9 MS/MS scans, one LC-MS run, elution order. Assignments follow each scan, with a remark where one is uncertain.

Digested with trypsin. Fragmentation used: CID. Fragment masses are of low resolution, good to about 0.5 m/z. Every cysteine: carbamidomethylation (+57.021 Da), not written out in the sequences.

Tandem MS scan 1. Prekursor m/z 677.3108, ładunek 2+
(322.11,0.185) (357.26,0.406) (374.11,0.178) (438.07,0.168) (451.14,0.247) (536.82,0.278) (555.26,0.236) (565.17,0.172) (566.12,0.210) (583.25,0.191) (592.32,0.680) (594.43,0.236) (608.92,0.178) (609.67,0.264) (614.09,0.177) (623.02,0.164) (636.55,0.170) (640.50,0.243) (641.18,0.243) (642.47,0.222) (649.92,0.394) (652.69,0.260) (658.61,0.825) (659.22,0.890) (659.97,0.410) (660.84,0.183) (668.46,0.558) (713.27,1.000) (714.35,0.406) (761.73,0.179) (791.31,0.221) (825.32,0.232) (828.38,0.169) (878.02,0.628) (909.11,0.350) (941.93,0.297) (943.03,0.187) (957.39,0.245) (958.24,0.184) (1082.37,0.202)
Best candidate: GITQEQ(+0.98)MNEFR
Estimated confidence: medium
Next best: GITQEQMN(+0.98)EFR (very low); GITQ(+0.98)EQMNEFR (very low)
Ion assignments for the first candidate: 322.11 y2; 451.14 y3; 565.17 y4; 592.32 y9 2+; 641.18 b6-NH3; 668.46 precursor-H2O 2+; 825.32 y6; 1082.37 y8

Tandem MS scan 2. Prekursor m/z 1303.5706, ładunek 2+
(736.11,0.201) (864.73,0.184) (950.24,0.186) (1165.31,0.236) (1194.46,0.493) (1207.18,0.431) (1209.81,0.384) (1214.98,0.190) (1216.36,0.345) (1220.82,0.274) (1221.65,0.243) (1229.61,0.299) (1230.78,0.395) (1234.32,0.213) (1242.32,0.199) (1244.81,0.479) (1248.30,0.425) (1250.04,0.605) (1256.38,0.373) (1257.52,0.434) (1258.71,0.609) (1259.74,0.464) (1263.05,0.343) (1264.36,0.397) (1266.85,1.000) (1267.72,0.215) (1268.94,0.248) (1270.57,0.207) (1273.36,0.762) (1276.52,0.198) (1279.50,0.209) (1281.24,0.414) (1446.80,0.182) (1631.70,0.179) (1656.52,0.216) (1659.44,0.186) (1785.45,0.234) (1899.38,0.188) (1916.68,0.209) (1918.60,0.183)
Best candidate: SSSSVQLMESSESTNTTIEDEDTK at M+1
Estimated confidence: medium
Ion assignments: 736.11 y6; 950.24 y8; 1165.31 y10; 1216.36 y22 2+; 1234.32 b12-H2O; 1656.52 y15; 1785.45 y16; 1916.68 y17

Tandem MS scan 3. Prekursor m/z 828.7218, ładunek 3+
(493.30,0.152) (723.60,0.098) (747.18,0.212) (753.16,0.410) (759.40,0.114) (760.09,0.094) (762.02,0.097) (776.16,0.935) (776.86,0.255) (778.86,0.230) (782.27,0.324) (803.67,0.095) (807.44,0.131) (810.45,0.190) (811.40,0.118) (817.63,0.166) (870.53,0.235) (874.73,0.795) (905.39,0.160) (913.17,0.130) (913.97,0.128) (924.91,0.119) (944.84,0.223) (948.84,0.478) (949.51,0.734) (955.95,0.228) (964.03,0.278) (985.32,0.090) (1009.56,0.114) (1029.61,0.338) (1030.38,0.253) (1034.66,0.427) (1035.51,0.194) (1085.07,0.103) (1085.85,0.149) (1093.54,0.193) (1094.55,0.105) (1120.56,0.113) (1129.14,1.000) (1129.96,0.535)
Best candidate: ILAQM(+15.99)TGTEYMQDPDEEALRR at M+1
Estimated confidence: fairly high
Ion assignments: 493.30 y8 2+; 753.16 y19 3+; 762.02 y12 2+; 870.53 y7-H2O; 905.39 y15 2+; 955.95 y16 2+; 985.32 y8 or b17 2+; 1029.61 y17 2+; 1093.54 y18 2+; 1129.14 y19 2+

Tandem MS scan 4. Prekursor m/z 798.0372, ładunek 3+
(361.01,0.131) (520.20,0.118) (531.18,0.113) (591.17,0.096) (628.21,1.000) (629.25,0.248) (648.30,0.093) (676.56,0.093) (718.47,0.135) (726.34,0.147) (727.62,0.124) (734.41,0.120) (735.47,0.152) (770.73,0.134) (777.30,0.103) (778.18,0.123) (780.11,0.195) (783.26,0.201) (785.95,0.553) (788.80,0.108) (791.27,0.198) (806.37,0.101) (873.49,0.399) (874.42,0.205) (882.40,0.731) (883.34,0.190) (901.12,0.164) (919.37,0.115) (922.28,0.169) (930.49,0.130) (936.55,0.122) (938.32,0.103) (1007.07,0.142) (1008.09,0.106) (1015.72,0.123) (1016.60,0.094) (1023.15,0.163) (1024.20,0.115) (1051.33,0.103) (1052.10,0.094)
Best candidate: KDLYANN(+0.98)VMSGGTTM(+15.99)YPGIADR at M+1
Estimated confidence: low
Next best: KDLYAN(+0.98)NVMSGGTTM(+15.99)YPGIADR at M+1 (low)
Ion assignments for the first candidate: 361.01 y3; 520.20 b4; 531.18 y5; 591.17 b5; 628.21 y6; 629.25 y6 isotope; 676.56 b13 2+; 718.47 b14-H2O 2+; 727.62 b14 2+ or y14-H2O 2+; 785.95 y15 2+; 791.27 y7; 873.49 b16-H2O 2+; 882.40 b16 2+; 901.12 y17 2+; 919.37 b8; 936.55 y18 2+; 938.32 y8; 1007.07 b19-H2O 2+; 1015.72 b19 2+; 1051.33 b20 2+

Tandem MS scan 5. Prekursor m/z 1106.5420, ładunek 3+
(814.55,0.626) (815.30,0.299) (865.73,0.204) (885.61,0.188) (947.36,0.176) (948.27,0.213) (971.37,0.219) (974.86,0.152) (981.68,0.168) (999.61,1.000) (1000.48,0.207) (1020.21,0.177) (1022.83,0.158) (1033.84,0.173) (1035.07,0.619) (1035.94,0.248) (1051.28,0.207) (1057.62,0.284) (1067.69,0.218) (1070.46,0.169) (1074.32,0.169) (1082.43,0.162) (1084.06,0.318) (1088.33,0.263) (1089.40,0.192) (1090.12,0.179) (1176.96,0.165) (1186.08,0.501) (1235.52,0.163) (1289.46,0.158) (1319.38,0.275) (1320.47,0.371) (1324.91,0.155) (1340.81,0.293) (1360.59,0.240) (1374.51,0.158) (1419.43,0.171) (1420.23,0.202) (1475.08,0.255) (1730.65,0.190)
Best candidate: VDHQTGPIVWGEPGTN(+0.98)GQHAFYQLIHQGTK at M+1
Estimated confidence: very low
Next best: VDHQTGPIVWGEPGTN(+0.98)GQHAFYQ(+0.98)LIHQGTK (very low); VDHQTGPIVWGEPGTN(+0.98)GQHAFYQLIHQ(+0.98)GTK (very low); VDHQTGPIVWGEPGTN(+0.98)GQ(+0.98)HAFYQLIHQGTK (very low)
Ion assignments for the first candidate: 814.55 y14 2+; 947.36 b9; 999.61 y18 2+; 1035.07 y28 3+; 1057.62 b29 3+; 1235.52 y22 2+; 1374.51 b25 2+; 1419.43 y26 2+

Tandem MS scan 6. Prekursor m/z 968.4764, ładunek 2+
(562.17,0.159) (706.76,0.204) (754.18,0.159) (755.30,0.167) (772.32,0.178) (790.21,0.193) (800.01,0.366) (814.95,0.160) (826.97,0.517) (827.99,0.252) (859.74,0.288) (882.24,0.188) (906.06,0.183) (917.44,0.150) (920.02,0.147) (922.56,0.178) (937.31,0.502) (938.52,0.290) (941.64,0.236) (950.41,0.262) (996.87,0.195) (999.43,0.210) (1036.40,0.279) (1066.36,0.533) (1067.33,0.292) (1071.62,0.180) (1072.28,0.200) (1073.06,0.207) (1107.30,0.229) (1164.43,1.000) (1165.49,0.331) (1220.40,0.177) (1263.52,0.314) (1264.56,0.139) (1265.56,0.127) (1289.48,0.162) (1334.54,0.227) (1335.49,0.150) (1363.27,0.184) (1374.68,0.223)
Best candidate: TGGVDTAAVGAVFDISNADR
Estimated confidence: fairly high
Ion assignments: 562.17 y5; 754.18 b9-H2O; 772.32 b9; 790.21 y7; 882.24 b11-H2O; 937.31 y8; 999.43 b12; 1036.40 y9; 1107.30 y10; 1164.43 y11; 1165.49 y11 isotope; 1263.52 y12; 1264.56 y12 isotope; 1334.54 y13; 1335.49 y13 isotope; 1374.68 b15

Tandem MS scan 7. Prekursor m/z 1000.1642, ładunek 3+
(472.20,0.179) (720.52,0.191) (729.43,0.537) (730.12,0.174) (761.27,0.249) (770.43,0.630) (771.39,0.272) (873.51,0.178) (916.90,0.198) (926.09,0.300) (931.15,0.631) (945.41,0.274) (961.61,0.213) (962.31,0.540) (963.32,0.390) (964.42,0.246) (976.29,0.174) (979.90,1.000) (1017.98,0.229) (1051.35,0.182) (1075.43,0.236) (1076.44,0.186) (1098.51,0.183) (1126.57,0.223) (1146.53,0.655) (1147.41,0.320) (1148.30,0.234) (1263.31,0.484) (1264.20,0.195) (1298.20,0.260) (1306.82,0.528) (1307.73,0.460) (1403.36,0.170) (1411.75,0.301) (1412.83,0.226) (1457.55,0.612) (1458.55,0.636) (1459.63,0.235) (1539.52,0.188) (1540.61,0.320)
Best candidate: ADHQPLTEASYVNLPTIALCN(+0.98)TDSPLR at M+1
Estimated confidence: low
Next best: ADHQ(+0.98)PLTEASYVNLPTIALCNTDSPLR at M+1 (low)
Ion assignments for the first candidate: 472.20 y4; 730.12 y13 2+; 761.27 b14-H2O 2+; 770.43 b14 2+; 916.90 b17-H2O 2+; 926.09 b17 2+; 945.41 b9-H2O or y8-H2O; 961.61 b18 2+; 976.29 y26 3+; 1017.98 y18 2+ or b19 2+; 1098.51 b20 2+; 1146.53 b21-H2O 2+; 1263.31 b23 2+; 1298.20 b24-H2O 2+; 1306.82 b24 2+; 1403.36 b26-H2O 2+; 1458.55 y13; 1459.63 y13 isotope; 1539.52 b14

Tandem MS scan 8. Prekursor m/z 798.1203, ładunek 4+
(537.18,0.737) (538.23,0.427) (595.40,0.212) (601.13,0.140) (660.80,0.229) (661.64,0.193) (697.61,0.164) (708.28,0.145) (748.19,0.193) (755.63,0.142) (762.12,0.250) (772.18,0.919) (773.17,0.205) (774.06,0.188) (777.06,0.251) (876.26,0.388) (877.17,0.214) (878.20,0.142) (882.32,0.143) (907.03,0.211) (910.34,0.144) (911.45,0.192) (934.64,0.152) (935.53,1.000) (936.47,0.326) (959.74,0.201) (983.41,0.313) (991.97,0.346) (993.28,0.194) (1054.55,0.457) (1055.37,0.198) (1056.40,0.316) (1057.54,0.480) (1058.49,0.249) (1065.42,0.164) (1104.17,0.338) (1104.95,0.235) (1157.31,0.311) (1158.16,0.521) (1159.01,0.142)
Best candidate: CPETLFQPSFIGMESAGIHETTYN(+0.98)SIMK
Estimated confidence: low
Ion assignments: 601.13 b5; 748.19 b6; 772.18 y21 3+; 777.06 y14 2+; 876.26 b7; 877.17 b7 isotope; 907.03 y16 2+; 935.53 y17 2+; 983.41 b18 2+; 991.97 y18 2+; 1065.42 y19 2+; 1157.31 y21 2+

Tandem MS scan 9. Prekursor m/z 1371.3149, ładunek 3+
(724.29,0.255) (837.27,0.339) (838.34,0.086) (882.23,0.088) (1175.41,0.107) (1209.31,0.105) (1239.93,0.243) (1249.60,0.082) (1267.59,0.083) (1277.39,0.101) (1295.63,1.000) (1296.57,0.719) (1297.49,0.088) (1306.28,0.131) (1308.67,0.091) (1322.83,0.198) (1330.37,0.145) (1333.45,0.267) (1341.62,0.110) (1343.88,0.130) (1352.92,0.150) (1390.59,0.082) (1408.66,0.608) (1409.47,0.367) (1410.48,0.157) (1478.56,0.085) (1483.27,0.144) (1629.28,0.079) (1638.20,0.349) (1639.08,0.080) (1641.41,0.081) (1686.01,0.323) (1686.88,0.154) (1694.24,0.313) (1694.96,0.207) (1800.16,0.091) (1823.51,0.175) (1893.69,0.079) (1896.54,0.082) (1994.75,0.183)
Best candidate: KQ(+0.98)GEEEEEEEEEEEEEILEENLLPFTIIPNPLAGR
Estimated confidence: very low
Next best: KQGEEEEEEEEEEEEEILEENLLPFTIIPNPLAGR at M+1 (very low); KQGEEEEEEEEEEEEEILEEN(+0.98)LLPFTIIPNPLAGR (very low)
Ion assignments for the first candidate: 724.29 y7; 837.27 y8; 838.34 y8 isotope; 1295.63 y12; 1296.57 y12 isotope; 1330.37 b11-NH3; 1343.88 b22-NH3 2+ or b22-H2O 2+; 1352.92 b22 2+; 1390.59 y13-H2O; 1408.66 y13; 1409.47 y13 isotope; 1629.28 b27-H2O 2+; 1638.20 b27 2+; 1641.41 y28 2+; 1686.01 b28-H2O 2+ or b28-NH3 2+; 1694.96 b28 2+; 1800.16 b30 2+; 1893.69 y17; 1896.54 b32-H2O 2+